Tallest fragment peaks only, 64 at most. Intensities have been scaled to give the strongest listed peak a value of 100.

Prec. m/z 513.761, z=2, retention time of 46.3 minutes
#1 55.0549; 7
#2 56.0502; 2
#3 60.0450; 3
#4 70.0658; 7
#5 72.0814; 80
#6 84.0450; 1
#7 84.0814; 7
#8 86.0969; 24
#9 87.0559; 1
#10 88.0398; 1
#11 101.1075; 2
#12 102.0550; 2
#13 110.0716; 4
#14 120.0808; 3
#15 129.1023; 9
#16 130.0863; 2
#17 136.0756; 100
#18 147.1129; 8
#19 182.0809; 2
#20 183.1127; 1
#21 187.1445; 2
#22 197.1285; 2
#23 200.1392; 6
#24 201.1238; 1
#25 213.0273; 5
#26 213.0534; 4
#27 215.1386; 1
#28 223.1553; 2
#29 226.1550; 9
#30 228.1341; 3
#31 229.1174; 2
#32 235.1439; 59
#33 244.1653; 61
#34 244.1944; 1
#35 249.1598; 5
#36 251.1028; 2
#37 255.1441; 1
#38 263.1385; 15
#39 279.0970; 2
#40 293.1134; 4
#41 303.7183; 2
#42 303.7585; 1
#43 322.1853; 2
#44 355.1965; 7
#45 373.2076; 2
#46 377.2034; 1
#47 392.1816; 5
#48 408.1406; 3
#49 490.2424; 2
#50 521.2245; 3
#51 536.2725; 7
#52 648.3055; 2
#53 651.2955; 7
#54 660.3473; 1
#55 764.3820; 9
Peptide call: VYLDYEPK (near certain, 99%)
Elemental formula: C49H71N9O15
Cleavages seen: 6 of 7
From protein: Cell shape-determining protein MreB (mreB, A0A3F3H0Y8)
Measured neutral mass: 1025.507 Da
Residues the ladder does not order: V1-Y2
Peak annotations: P immonium at 70.0658, V immonium at 72.0814, E-H2O immonium at 84.0450, K-NH3 immonium at 84.0814, L/I immonium at 86.0969, D immonium at 88.0398, K immonium at 101.1075, E immonium at 102.0550, y1-H2O at 129.1023, y1-NH3 at 130.0863, Y immonium at 136.0756, y1 at 147.1129, internal LD-CO at 201.1238, y2-H2O at 226.1550, internal LD at 229.1174, a2 at 235.1439, y2 at 244.1653, internal DY-CO at 251.1028, b2 at 263.1385, internal DY at 279.0970, internal YE at 293.1134, y3-H2O at 355.1965, y3 at 373.2076, internal YLD at 392.1816, internal DYE at 408.1406, internal LDYE at 521.2245, y4 at 536.2725, y5 at 651.2955, y6 at 764.3820

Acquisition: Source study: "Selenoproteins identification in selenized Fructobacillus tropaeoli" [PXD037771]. The biological material was derived from Fructobacillus tropaeoli. Conditions of this sample: strain: CRL 2034; material: cell-free extract; medium: MRSf; time: 24 h growth; extract: size-exclusion chromatography selenium peak fraction, trypsin digest. The protease used was trypsin. Peptides were fragmented with HCD and the spectra were recorded on Q Exactive HF.